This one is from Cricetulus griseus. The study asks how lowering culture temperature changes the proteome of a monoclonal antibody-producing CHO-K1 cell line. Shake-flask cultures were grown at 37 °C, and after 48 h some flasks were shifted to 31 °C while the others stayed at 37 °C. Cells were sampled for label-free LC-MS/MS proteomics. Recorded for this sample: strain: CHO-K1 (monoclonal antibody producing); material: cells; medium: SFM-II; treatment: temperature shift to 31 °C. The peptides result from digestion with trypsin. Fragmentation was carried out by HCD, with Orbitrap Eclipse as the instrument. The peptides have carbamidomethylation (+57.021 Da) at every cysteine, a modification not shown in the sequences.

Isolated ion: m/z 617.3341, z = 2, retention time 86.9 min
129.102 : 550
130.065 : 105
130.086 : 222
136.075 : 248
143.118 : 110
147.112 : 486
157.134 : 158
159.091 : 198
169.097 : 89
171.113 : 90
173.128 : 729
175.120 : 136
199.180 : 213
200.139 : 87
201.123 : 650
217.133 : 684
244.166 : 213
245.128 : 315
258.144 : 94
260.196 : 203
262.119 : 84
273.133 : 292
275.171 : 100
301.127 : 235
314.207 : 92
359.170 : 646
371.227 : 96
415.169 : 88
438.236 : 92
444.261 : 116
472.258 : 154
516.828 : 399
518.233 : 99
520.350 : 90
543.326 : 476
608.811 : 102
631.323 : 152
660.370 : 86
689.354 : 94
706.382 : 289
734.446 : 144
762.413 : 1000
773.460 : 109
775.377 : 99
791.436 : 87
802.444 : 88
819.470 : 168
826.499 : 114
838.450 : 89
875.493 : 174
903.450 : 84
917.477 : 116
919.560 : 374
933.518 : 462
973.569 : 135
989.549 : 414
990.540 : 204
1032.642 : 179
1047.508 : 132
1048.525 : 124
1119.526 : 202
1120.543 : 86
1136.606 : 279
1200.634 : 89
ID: PFNLPNLYQK, 99%
Modifications: none
Theoretical neutral mass: 1232.6554 Da
Mass error: -1.4 ppm
Matched intensity: 39%
Bonds covered: 7 of 9
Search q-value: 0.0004
Neutral mass: 1232.654 Da
Peptide ends: one end was not made by the enzyme
Residues the ladder does not order: P5-L7
Peak identities: 129.102 y1-H2O; 130.086 y1-NH3; 136.075 imm(Y); 147.112 y1; 217.133 a2; 245.128 b2; 258.144 y2-NH3; 275.171 y2; 359.170 b3; 438.236 y3; 444.261 a4; 472.258 b4; 762.413 y6; 875.493 y7; 989.549 y8; 1136.606 y9